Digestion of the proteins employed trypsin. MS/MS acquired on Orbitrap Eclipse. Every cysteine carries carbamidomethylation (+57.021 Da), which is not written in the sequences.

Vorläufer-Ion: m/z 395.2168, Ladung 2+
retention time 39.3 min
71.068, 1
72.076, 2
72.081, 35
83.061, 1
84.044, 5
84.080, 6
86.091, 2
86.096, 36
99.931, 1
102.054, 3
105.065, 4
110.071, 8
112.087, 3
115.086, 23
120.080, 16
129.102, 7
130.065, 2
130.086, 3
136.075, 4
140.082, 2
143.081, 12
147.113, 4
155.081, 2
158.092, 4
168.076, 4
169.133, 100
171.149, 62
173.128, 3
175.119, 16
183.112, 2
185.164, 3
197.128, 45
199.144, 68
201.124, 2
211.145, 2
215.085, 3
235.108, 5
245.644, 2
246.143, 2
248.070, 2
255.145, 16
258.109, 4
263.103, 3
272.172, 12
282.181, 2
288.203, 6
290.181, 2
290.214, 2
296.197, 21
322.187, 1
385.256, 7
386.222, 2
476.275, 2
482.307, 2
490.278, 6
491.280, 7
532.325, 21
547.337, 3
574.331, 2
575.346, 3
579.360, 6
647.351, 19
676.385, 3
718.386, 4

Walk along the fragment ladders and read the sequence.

The 2+ precursor ion, m/z 395.2168, has neutral mass 788.419 Da.

y series, C-terminal end first, starting from the mass of water plus a proton (19.018):
y1 175.119: +156.101 = R
y2 272.172: +97.053 = P
y3 385.256: +113.084 = L/I
y4 532.325: +147.069 = F
y5 647.351: +115.026 = D
y6 718.386: +71.035 = A
From the final y ion to the full peptide (MH+): 71.04 = A

The b-ion series, read from the N-terminus, with a start of 1.007 (one proton):
b2 143.081: +142.074 = perhaps A + A
b3 258.109: +115.028 = D

Peptide match AADFLPR; calc. mass 788.418 Da. Note that the steps do not separate L from I.

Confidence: near certain
Annotated peaks: [(175.12, "y1"), (272.17, "y2"), (385.26, "y3"), (532.33, "y4"), (647.35, "y5"), (718.39, "y6"), (143.08, "b2"), (258.11, "b3"), (158.09, "y1-NH3"), (255.15, "y2-NH3"), (115.09, "a2"), (86.10, "Imm-L/I"), (112.09, "Imm-R-NH3"), (120.08, "Imm-F")]